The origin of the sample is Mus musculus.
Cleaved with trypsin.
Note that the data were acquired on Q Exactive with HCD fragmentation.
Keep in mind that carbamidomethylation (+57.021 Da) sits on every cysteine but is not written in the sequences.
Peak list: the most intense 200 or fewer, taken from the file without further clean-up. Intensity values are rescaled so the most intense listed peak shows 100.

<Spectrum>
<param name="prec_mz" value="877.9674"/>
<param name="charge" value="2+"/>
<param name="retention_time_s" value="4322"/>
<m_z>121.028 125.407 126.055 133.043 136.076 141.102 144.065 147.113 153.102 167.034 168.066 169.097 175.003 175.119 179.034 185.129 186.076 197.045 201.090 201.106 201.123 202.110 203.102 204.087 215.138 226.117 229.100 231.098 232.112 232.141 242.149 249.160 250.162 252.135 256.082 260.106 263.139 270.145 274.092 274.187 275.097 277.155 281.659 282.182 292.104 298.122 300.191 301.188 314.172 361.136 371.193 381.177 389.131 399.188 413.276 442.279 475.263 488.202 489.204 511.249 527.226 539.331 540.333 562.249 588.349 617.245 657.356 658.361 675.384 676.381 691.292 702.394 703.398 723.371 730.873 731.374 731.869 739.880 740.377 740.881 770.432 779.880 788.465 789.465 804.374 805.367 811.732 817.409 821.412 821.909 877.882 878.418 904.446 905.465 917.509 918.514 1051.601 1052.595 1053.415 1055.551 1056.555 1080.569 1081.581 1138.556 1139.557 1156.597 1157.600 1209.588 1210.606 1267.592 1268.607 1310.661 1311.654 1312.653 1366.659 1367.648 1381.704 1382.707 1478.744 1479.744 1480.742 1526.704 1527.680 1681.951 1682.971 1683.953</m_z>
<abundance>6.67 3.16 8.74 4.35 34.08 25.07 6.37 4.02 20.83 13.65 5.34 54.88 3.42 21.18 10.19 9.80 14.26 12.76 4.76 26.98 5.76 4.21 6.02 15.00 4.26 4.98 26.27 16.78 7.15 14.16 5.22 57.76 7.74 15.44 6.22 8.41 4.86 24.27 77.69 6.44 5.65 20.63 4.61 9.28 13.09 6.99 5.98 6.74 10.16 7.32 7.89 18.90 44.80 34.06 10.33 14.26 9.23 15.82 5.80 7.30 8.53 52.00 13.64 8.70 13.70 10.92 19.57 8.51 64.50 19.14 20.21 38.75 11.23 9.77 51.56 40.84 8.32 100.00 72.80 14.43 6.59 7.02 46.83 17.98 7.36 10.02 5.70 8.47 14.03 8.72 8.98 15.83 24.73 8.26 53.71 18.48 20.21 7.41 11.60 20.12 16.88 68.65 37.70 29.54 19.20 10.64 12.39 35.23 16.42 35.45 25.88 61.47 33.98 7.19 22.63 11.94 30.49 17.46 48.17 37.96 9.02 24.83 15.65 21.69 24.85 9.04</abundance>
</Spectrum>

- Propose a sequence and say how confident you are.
  LYPATEYEISLNSVR
Certainty: 0.90
Competing matches: none in contention

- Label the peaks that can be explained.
  136.076 is imm. Y, 175.119 is y1, 249.160 is a2, 250.162 is a2+i, 252.135 is int PAT-H2O, 270.145 is int PAT, 274.187 is y2, 277.155 is b2, 399.188 is int PATE, 475.263 is y4, 562.249 is int PATEY, 588.349 is y5, 675.384 is y6, 691.292 is int PATEYE, 730.873 is y13-H2O^2, 731.374 is y13-H2O^2+i, 739.880 is y13^2, 740.377 is y13^2+i, 740.881 is y13^2+2i, 788.465 is y7, 789.465 is y7+i, 821.412 is y14^2, 821.909 is y14^2+i, 917.509 is y8, 918.514 is y8+i, 1080.569 is y9, 1081.581 is y9+i, 1310.661 is y11, 1311.654 is y11+i, 1312.653 is y11+2i, 1381.704 is y12, 1382.707 is y12+i, 1478.744 is y13, 1479.744 is y13+i, 1480.742 is y13+2i

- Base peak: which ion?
  m/z 739.880 is y13^2: the last 13 residues (PATEYEISLNSVR), charge 2+.

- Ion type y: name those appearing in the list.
  y1, y2, y4, y5, y6, y7, y8, y9, y11, y12, y13 and y14.

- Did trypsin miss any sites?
  The peptide contains none.

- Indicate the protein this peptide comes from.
  Tenascin-R (Tnr, Q8BYI9), residues 923 to 937.